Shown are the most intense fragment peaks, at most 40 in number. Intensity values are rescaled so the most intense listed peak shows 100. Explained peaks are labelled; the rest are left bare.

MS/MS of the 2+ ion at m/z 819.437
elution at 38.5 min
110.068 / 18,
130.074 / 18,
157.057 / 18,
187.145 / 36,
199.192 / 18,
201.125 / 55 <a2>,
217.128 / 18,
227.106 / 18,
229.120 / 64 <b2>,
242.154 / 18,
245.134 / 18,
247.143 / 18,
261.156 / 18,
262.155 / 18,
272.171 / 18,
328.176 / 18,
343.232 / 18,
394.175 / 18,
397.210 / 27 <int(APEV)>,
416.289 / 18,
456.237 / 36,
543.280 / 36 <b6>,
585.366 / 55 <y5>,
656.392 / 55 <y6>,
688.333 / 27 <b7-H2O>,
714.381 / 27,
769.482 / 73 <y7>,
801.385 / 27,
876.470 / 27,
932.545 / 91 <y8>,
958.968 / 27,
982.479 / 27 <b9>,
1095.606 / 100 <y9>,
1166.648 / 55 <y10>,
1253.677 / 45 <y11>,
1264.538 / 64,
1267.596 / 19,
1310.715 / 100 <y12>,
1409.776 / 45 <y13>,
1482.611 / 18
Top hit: DIVGSAYYIAPEVLK, 90%
Elemental formula: C77H120N16O23; Theoretical neutral mass: 1636.8712 Da; Bonds covered: 9 of 14; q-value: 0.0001; Stretches of unproven order: D1-I2, P11-K15

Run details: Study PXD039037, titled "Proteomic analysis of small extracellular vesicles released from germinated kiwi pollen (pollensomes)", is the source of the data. The biological material was derived from Actinidia chinensis. Sample conditions: material: extracellular vesicles from pollen; treatment: germinated pollen; medium: germination medium (10% sucrose, boric acid, calcium nitrate). Proteins were cut into peptides with trypsin. Acquisition instrument: TripleTOF 6600.